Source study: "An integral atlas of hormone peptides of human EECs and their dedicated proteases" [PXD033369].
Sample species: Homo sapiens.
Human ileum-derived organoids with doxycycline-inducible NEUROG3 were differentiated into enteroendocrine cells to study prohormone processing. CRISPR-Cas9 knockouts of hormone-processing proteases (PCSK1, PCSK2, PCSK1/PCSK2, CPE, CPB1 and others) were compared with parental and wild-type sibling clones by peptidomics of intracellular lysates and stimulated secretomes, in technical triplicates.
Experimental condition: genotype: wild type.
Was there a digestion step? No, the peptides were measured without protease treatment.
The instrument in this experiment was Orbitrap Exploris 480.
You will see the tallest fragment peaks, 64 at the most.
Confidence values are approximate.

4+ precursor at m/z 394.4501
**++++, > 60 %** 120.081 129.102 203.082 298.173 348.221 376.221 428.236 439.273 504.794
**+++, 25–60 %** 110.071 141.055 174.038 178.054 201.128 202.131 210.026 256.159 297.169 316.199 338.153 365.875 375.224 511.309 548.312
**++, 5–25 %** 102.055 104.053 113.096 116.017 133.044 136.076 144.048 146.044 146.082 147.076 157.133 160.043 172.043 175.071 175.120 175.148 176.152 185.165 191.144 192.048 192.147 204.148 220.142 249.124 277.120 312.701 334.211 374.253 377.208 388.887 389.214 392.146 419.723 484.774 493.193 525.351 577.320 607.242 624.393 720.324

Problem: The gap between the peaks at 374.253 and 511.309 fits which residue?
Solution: Spacing 137.056 -> histidine (H), residue mass 137.059.

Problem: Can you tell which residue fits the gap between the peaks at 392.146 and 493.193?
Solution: The interval measures 101.047 and matches threonine (T), residue mass 101.048.

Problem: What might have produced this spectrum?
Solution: FEDTNLC[Carbamidomethyl]AIHAKR, probability 0.99

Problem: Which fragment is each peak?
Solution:
m/z 428.236: y7++
m/z 348.221: y6++
m/z 120.081: F immonium
m/z 256.159: y4++
m/z 511.309: y4
m/z 110.071: H immonium
m/z 175.120: y1
m/z 374.253: y3
m/z 419.723: y7-NH3++
m/z 312.701: y5++
m/z 102.055: E immonium
m/z 277.120: b2
m/z 624.393: y5
m/z 484.774: y8++
m/z 493.193: b4
m/z 133.044: C(cam) immonium
m/z 249.124: a2
m/z 607.242: b5
m/z 392.146: b3
m/z 720.324: b6

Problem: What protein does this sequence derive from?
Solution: Histone H3.3 (H3-3A, P84243), residues 105 to 117 (not unique: other genes encoding it, 3).